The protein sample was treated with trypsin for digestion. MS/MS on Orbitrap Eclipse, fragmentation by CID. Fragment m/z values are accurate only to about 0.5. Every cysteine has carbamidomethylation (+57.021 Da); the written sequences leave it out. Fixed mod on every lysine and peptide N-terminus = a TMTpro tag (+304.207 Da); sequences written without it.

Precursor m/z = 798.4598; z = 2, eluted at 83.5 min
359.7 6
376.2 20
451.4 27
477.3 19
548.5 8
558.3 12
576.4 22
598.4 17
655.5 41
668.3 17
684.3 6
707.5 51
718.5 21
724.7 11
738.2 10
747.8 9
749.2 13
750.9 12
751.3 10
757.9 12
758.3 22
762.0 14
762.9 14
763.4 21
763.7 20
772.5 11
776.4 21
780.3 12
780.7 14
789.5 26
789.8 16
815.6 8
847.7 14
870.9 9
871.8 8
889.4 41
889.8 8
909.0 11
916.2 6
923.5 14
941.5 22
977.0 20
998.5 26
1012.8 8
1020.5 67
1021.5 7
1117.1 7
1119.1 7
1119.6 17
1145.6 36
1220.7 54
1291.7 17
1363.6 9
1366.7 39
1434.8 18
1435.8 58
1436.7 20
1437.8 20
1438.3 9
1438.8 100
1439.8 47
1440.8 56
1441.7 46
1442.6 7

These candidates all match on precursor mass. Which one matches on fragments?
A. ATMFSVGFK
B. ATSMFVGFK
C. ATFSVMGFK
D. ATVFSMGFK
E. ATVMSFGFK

ATVMSFGFK, labeled E. The b and y ions that match come to 10 for A, 10 for B, 10 for C, 12 for D and 14 for E.

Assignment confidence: confident, 99%
Peak annotations: 451.4 = y1 +K | 598.4 = y2 +F | 655.5 = y3 +G | 889.4 = y5 +SF | 1020.5 = y6 +M | 1119.6 = y7 +V | 1220.7 = y8 +T | 376.2 = b1 +A | 477.3 = b2 +T | 576.4 = b3 +V | 707.5 = b4 +M | 941.5 = b6 +SF | 998.5 = b7 +G | 1145.6 = b8 +F | 558.3 = b3-H2O | 776.4 = b5-H2O | 923.5 = b6-H2O | 548.5 = a3 | 789.5 = prec-H2O 2+ | 1021.5 = y6 13C